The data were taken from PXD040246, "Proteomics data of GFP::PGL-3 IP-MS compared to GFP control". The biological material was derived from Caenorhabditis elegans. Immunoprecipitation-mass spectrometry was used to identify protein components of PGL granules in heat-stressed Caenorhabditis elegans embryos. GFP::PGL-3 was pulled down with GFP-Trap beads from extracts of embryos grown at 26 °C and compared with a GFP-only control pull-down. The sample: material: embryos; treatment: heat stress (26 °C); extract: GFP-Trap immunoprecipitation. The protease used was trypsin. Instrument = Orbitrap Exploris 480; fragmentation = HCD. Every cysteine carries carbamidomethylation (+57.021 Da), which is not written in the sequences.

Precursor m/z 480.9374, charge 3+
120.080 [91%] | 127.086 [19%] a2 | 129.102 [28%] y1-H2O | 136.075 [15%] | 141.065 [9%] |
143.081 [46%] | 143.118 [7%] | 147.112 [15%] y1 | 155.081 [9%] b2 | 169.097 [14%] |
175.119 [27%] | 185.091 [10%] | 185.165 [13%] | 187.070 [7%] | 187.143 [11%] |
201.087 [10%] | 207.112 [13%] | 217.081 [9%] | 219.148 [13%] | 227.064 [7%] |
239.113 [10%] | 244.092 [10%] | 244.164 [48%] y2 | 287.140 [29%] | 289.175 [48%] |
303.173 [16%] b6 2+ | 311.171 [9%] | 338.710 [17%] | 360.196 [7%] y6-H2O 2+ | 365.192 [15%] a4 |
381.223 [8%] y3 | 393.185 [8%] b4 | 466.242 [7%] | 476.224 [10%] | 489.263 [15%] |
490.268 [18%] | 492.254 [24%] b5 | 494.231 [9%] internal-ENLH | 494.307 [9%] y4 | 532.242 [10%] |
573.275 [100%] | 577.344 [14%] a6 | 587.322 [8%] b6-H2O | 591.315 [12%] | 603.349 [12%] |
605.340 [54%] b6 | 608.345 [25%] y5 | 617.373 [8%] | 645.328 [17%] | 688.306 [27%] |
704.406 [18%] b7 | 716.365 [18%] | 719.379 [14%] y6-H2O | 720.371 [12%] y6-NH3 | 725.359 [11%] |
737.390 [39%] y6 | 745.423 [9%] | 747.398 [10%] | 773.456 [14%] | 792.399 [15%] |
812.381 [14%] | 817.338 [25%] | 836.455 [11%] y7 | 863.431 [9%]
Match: GPTHVLVENLHPK
Reliability: firm, 99%
Mods: none; Chemical formula: C65H105N19O18; Precursor error: +1.3 ppm; Backbone bonds with an ion: 10 of 12; Species: Caenorhabditis elegans; Measured neutral mass: 1439.790 Da